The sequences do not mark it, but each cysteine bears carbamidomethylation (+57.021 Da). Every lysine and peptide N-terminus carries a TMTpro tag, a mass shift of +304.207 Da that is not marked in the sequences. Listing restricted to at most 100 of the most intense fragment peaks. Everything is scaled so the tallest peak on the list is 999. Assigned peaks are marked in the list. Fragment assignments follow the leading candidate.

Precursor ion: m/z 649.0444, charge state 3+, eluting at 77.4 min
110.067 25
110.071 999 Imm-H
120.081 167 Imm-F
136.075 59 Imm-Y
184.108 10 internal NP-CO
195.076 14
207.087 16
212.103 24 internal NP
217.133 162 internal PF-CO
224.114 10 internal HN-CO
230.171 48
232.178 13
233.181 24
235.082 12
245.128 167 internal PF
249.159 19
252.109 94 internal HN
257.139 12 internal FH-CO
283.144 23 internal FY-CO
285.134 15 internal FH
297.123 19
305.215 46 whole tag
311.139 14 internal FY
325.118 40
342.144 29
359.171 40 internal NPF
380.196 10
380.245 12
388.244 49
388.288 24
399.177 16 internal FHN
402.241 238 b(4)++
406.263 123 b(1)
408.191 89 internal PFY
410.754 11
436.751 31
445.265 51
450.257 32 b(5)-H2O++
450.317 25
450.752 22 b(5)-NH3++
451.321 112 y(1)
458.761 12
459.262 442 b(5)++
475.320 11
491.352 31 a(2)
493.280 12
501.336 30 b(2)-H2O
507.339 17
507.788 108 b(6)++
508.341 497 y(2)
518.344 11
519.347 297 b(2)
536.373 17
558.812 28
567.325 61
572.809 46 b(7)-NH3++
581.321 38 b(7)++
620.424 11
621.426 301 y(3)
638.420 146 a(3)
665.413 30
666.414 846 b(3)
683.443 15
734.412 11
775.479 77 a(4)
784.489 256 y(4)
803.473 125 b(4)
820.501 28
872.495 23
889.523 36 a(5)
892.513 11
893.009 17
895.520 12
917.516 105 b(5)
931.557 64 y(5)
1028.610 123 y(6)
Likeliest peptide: TLFHNPFYIGK
Estimated probability: 99%
Also possible: none
Elemental formula: C82[13C]14H143N17[15N]4O21
Theoretical neutral mass: 1944.1118 Da
Matched intensity: 88%
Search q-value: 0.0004
From protein: Myotubularin-related protein 10 (MTMR10, Q9NXD2)
Location: 550-560
Taxon: Homo sapiens
Precursor neutral mass: 1944.111 Da
Residues whose order the peaks leave open: none

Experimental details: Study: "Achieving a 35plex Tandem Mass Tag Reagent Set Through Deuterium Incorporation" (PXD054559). The biological material was derived from Homo sapiens. Sample details: material: cells. Protein digestion was performed with trypsin. Which fragmentation method? HCD.